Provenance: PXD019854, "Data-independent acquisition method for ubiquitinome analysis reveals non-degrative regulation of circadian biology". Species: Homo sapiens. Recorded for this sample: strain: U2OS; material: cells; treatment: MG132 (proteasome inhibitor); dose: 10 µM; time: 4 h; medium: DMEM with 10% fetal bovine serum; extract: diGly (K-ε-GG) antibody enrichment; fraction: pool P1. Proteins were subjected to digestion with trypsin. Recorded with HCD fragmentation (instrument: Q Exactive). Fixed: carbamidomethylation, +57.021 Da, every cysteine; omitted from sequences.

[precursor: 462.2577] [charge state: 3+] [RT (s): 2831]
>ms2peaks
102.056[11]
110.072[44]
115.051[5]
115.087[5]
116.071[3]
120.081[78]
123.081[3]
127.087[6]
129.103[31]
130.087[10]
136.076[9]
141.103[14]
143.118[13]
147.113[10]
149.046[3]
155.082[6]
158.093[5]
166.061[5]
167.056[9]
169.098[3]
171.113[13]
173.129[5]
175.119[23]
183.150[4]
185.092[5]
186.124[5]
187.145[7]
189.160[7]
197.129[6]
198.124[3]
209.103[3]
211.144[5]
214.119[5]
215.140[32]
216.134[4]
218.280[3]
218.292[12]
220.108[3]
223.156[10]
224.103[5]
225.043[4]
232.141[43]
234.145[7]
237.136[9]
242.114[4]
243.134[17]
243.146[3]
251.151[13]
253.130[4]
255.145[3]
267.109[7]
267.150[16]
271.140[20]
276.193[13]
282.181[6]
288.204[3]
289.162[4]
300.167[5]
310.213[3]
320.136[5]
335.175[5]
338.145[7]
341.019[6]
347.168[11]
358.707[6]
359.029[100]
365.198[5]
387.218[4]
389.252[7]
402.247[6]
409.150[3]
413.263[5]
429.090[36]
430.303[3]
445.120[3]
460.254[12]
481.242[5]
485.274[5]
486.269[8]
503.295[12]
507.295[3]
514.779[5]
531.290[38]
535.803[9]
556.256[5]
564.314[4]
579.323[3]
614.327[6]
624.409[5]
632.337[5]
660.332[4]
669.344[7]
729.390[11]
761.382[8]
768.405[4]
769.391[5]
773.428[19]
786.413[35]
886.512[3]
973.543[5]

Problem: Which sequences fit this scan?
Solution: LGSGPSIK[GG]ALDGR (prob. 99%)

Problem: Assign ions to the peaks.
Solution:
* 232.141 = y2
* 531.290 = y5
* 175.119 = y1
* 773.428 = y6
* 143.118 = a2
* 171.113 = b2
* 460.254 = y4
* 347.168 = y3
* 535.803 = y9^2
* 481.242 = b6-H2O
* 973.543 = y8
* 158.093 = y1-NH3
* 387.218 = y6^2
* 564.314 = y10^2
* 886.512 = y7

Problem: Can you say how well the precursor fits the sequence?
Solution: We calculate m/z 462.2563, so the error is +3.1 ppm.

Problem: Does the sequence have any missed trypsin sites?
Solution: None present.

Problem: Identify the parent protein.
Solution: Securin (PTTG1, O95997), residues 26 to 38 (shared; other genes: 1).